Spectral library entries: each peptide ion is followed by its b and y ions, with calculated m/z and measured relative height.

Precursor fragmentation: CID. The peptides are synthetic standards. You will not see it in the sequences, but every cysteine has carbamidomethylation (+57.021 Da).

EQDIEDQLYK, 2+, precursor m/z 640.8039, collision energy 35
{258.108, 2.0} [b2]
{310.176, 11.0} [y2]
{423.260, 7.0} [y3]
{486.219, 1.0} [b4]
{512.253, 1.0} [y8^2]
{551.319, 7.0} [y4]
{615.262, 1.0} [b5]
{666.346, 34.0} [y5]
{730.289, 1.0} [b6]
{795.388, 100.0} [y6]
{908.472, 8.0} [y7]
{971.432, 2.0} [b8]
{1023.499, 17.0} [y8]
{1134.495, 2.0} [b9]

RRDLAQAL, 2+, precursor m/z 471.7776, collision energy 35
{203.139, 16.0} [y2]
{271.164, 31.0} [b4^2]
{306.682, 17.0} [b5^2]
{313.210, 69.0} [b2]
{331.198, 34.0} [y3]
{370.712, 100.0} [b6^2]
{402.235, 21.0} [y4]
{406.230, 98.0} [b7^2]
{428.236, 67.0} [b3]
{515.319, 23.0} [y5]
{541.320, 13.0} [b4]
{612.358, 15.0} [b5]
{630.346, 4.0} [y6]
{740.416, 5.0} [b6]
{786.447, 7.0} [y7]
{811.453, 2.0} [b7]

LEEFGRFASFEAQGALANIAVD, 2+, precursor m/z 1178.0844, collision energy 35
{417.234, 1.0} [y4]
{531.277, 3.0} [y5]
{602.314, 4.0} [y6]
{715.398, 8.0} [y7]
{732.367, 7.0} [b6]
{786.436, 4.0} [y8]
{820.889, 2.0} [b15^2]
{843.457, 7.0} [y9]
{877.431, 4.0} [b16^2]
{879.436, 8.0} [b7]
{890.455, 1.0} [y17^2]
{912.949, 7.0} [b17^2]
{918.966, 2.0} [y18^2]
{950.473, 33.0} [b8]
{969.971, 19.0} [b18^2]
{971.516, 17.0} [y10]
{992.500, 2.0} [y19^2]
{1026.513, 100.0} [b19^2]
{1037.505, 13.0} [b9]
{1042.553, 13.0} [y11]
{1057.021, 5.0} [y20^2]
{1062.031, 36.0} [b20^2]
{1111.566, 56.0} [b21^2]
{1121.542, 2.0} [y21^2]
{1184.573, 8.0} [b10]
{1313.616, 22.0} [b11]
{1318.664, 5.0} [y13]
{1384.653, 14.0} [b12]
{1405.696, 9.0} [y14]
{1476.733, 1.0} [y15]
{1512.712, 24.0} [b13]
{1569.733, 5.0} [b14]
{1623.801, 3.0} [y16]
{1640.770, 18.0} [b15]
{1753.854, 17.0} [b16]
{1824.891, 13.0} [b17]
{1938.934, 2.0} [b18]

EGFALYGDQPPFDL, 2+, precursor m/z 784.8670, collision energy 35
{334.140, 6.0} [b3]
{405.177, 2.0} [b4]
{491.250, 6.0} [y4]
{518.261, 12.0} [b5]
{588.303, 100.0} [y5]
{681.324, 40.0} [b6]
{716.361, 10.0} [y6]
{738.346, 8.0} [b7]
{831.388, 4.0} [y7]
{853.373, 10.0} [b8]
{888.410, 28.0} [y8]
{981.431, 92.0} [b9]
{1051.473, 26.0} [y9]
{1078.484, 6.0} [b10]
{1164.557, 4.0} [y10]
{1322.605, 10.0} [b12]
{1437.632, 2.0} [b13]